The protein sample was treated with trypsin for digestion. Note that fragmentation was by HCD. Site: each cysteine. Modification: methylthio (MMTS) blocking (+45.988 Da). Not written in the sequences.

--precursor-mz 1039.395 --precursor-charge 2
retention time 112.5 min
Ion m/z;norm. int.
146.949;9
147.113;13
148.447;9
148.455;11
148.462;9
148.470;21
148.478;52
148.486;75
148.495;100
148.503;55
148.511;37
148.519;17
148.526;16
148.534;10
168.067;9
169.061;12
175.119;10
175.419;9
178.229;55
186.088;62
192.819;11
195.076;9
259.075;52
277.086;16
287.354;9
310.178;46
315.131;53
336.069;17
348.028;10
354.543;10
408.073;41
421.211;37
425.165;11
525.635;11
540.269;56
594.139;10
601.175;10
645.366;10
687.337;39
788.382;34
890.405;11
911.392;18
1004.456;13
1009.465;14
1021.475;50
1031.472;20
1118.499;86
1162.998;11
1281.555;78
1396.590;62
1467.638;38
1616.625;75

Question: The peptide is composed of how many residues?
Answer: Residues: 17.

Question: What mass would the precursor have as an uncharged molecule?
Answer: Take the m/z, subtract 1.00728, multiply what remains by 2, and you get 2076.775 Da.

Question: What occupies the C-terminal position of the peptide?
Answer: That is lysine (K).

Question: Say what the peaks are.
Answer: [(147.113, "y1 +K"), (310.178, "y2 +Y"), (540.269, "y4 +TE"), (687.337, "y5 +F"), (788.382, "y6 +T"), (1031.472, "y8 +EN"), (1118.499, "y9 +S"), (1281.555, "y10 +Y"), (1396.590, "y11 +D"), (1467.638, "y12 +A"), (1616.625, "y13 +C"), (186.088, "b2 +GQ"), (315.131, "b3 +E"), (421.211, "y3-H2O"), (169.061, "b2-NH3"), (594.139, "b5-NH3"), (259.075, "int. EM[Oxidation]-H2O"), (277.086, "int. EM[Oxidation]"), (336.069, "int. CAD")]

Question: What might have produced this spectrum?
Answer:
#1 GQEM[Oxidation]CADYSENTFTEYK - high, 99%

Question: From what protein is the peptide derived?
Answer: Vitamin D-binding protein (Gc, P21614), residues 403 to 419.

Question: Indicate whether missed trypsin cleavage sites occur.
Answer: None present.